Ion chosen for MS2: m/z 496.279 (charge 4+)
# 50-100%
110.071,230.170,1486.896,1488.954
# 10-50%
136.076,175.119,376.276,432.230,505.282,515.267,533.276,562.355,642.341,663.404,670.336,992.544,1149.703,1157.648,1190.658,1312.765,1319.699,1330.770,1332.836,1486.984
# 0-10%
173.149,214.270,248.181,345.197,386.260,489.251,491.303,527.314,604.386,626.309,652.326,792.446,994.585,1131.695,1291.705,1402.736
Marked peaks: {"imm(H)": 110.071, "imm(Y)": 136.076, "whole tag": 230.170, "b1+": 345.197, "y1+": 376.276, "b2+": 432.230, "a3+": 505.282, "b3-H2O+": 515.267, "b3+": 533.276, "y2+": 562.355, "a4+": 642.341, "b4-H2O+": 652.326, "y3+": 663.404, "b4+": 670.336, "y4+": 792.446, "y5-H2O+": 1131.695, "y5+": 1149.703, "b6+": 1190.658, "a7+": 1291.705, "y6+": 1312.765, "b7+": 1319.699, "b8-H2O+": 1402.736}
Peptide: (+229.16)-DSTHYK(+229.16)ETWK(+229.16), high, 99%
Elemental formula: C82[13C]12H143N18[15N]3O25 | Calculated monoisotopic mass: 1981.0878 Da | Intensity explained: 61% | Bond coverage: 9 of 9 | Protein match: Aldo-keto reductase family 1 member A1 (AKR1A1, P14550) | Position in protein: 136-145 | Organism: Homo sapiens | Neutral mass: 1981.087 Da | Peptide ends: one end was not made by the enzyme | Order taken from the database: none

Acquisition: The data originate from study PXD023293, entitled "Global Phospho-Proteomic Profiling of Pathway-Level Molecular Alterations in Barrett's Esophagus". Source species: Homo sapiens. Sample conditions: material: esophageal biopsy; multiplexed: Barrett's esophagus, paired adjacent normal and non-Barrett's control biopsies. The protease here was trypsin. The mass spectrometer was Q Exactive HF-X. Peaks come from MaxQuant's processed lists, in which most multiply charged fragments are given as 1+.